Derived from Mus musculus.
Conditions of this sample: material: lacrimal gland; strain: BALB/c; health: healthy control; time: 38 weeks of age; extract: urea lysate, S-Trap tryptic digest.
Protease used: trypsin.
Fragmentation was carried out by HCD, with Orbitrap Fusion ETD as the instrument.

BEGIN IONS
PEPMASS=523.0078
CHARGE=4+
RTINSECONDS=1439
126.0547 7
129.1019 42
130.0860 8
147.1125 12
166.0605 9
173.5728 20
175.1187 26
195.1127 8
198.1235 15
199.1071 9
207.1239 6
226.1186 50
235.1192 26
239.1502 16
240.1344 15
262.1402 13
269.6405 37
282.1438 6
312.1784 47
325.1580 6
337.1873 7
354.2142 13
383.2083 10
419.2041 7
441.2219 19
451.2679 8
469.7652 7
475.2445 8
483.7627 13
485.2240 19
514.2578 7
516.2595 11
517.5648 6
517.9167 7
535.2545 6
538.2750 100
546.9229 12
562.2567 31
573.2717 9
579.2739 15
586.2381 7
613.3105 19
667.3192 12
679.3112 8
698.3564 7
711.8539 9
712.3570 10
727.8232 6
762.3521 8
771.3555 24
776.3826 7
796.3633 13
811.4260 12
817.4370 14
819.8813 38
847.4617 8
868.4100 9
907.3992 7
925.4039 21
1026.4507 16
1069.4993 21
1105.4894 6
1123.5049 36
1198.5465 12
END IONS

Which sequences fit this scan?
1) PQKPPPSPHPTEEEPEHR [confident]

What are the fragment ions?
[(175.12, "y1+"), (195.11, "int(PP)"), (198.12, "a2+"), (199.11, "int(PT)"), (207.12, "int(PH-CO)"), (226.12, "b2+"), (235.12, "int(PH)"), (269.64, "y4++"), (282.14, "int(PPS)"), (312.18, "y2+"), (325.16, "y5-H2O++"), (337.19, "b3-NH3+"), (354.21, "b3+"), (419.20, "int(PSPH)"), (441.22, "y3+"), (451.27, "b4+"), (475.24, "b9-NH3++"), (483.76, "b9++"), (516.26, "int(PPSPH)"), (517.92, "b14+++"), (538.28, "y4+"), (546.92, "y14+++"), (562.26, "y9++"), (579.27, "y15+++"), (586.24, "int(PTEEE)"), (613.31, "int(PPPSPH)"), (667.32, "y5+"), (679.31, "y11++"), (711.85, "b13++"), (712.36, "b13++ iso1"), (762.35, "y13-H2O++"), (771.36, "y13++"), (776.38, "b14++"), (796.36, "y6+"), (819.88, "y14++"), (868.41, "y15++"), (907.40, "y7-H2O+"), (925.40, "y7+"), (1026.45, "y8+"), (1105.49, "y9-H2O+"), (1123.50, "y9+")]